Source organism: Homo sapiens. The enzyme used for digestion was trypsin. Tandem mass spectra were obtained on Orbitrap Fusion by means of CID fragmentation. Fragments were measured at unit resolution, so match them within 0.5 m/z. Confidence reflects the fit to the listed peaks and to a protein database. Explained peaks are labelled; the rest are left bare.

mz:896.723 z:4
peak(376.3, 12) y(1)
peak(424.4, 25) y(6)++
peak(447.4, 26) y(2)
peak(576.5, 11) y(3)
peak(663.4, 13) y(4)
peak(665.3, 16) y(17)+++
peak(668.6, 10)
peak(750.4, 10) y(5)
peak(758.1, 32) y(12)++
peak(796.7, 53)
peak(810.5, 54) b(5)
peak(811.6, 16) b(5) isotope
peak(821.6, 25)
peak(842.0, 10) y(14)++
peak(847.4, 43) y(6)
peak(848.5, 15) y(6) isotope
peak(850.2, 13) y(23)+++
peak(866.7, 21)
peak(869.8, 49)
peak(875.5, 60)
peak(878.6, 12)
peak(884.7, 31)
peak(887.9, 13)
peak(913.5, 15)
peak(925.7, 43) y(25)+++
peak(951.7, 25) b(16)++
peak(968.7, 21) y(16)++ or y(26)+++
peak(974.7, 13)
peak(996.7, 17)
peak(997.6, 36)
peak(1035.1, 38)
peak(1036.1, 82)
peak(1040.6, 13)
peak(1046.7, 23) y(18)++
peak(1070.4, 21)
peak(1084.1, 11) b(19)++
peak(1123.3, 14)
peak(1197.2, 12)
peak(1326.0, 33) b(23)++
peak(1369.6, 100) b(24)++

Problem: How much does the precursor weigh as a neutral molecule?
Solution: The expression (m/z − 1.00728) × 4 evaluates to 3582.863 Da.

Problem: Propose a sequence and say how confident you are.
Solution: (+229.16)-QLPLEPESPSGQVGPRPAPPQEESPSSEAK(+229.16) (99%)

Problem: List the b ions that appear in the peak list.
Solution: b5, b16, b19, b23 and b24.

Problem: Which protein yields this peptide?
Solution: MAP7 domain-containing protein 1 (MAP7D1, Q3KQU3), residues 63 to 92.

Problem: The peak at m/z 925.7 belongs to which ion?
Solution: The ion y(25)+++ gives the peak at m/z 925.7; it corresponds to the last 25 residues (PESPSGQVGPRPAPPQEESPSSEAK), charge 3+.

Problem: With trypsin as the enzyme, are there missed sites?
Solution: Zero missed sites.